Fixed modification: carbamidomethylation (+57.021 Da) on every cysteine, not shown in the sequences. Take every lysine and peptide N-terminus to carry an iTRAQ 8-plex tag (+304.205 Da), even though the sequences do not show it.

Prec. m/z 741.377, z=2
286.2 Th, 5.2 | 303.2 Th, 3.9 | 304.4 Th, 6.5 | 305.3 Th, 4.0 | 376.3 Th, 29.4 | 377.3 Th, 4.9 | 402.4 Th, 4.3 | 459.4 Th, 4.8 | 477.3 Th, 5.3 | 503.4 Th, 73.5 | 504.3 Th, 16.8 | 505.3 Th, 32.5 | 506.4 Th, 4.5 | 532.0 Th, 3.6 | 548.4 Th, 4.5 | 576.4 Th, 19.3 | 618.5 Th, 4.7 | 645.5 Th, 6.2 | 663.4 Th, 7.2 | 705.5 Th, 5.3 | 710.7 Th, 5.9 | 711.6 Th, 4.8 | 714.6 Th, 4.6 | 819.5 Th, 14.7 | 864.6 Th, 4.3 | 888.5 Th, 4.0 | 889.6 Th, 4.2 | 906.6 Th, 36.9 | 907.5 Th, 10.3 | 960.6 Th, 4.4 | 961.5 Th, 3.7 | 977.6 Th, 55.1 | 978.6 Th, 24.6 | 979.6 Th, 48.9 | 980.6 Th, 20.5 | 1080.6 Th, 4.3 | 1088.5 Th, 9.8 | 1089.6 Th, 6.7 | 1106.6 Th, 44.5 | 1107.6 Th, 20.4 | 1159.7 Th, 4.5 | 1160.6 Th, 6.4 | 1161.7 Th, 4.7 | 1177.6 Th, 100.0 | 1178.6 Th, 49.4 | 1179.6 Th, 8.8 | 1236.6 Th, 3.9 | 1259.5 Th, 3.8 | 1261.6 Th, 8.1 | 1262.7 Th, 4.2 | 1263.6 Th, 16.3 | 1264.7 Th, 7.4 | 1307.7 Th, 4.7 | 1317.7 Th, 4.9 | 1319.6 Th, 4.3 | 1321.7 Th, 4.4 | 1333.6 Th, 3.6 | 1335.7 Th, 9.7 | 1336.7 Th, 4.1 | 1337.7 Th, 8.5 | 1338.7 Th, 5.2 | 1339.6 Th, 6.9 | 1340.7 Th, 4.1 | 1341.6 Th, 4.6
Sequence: AEASSNDTVGAR (99%)
Calculated monoisotopic mass: 1480.7425 Da
Share of listed intensity explained: 62%
Bond coverage: 10 of 11
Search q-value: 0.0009
Observed mass: 1480.739 Da
Residues whose order the peaks leave open: S5-N6
Explained peaks:
303.2  y3
402.4  y4
503.4  y5
618.5  y6
819.5  y8
906.6  y9
977.6  y10
1106.6  y11
376.3  b1
505.3  b2
576.4  b3
663.4  b4
864.6  b6
979.6  b7
1080.6  b8
1236.6  b10
1307.7  b11
286.2  y3-NH3
888.5  y9-H2O
960.6  y10-NH3
1088.5  y11-H2O
645.5  b4-H2O
477.3  a2
548.4  a3
377.3  b1 13C
504.3  y5 13C
506.4  b2 13C
907.5  y9 13C
978.6  y10 13C
980.6  b7 13C
1107.6  y11 13C

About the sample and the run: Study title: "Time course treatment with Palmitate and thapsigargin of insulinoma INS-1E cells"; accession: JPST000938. Source organism: Rattus rattus. Experimental condition: material: INS-1E insulinoma cells; strain: INS-1E. The digestion used trypsin. MS instrument: LTQ Orbitrap Velos | fragmentation: CID. The fragment scans are low resolution (about ±0.5 m/z).